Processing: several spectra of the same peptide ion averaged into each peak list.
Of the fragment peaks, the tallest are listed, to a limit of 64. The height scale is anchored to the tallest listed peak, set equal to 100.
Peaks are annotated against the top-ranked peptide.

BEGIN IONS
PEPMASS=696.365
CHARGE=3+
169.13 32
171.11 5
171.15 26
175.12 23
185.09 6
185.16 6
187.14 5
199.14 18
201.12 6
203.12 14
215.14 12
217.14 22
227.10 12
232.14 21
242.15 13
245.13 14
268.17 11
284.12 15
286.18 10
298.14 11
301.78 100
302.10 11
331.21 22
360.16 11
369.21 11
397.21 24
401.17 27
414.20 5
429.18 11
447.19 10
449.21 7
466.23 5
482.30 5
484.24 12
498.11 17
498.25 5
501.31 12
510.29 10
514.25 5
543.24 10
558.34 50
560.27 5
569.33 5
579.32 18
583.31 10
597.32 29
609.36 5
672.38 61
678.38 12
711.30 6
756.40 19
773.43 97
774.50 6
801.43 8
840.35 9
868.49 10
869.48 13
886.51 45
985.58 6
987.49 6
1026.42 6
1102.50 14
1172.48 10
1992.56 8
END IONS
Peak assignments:
175.12  y1 +R
232.14  y2 +G
331.21  y3 +V
501.31  y5 +GL
558.34  y6 +G
672.38  y7 +N
773.43  y8 +T
886.51  y9 +L
985.58  y10 +V
987.49  y19^2+
245.13  b2 +LM
360.16  b3 +D
447.19  b4 +S
560.27  b5 +I
1102.50  b10
756.40  y8-NH3
868.49  y9-H2O
869.48  y9-NH3
429.18  b4-H2O
543.24  b10-NH3^2+
217.14  a2
171.11  internal GL
187.14  internal LT-CO
201.12  internal SI
215.14  internal LT
242.15  internal AK[+42.0106]
302.10  internal GDE
401.17  internal GDEV
414.20  internal AK[+42.0106]GD
Interpretation: LMDSIAK[+42.0106]GDEVLTNGGLVGR
Match confidence: 0.99
Bonds covered: 14 of 19
Order taken from the database: A6-E10, G16-L17

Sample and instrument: The sample derives from Escherichia coli. Which fragmentation method? HCD.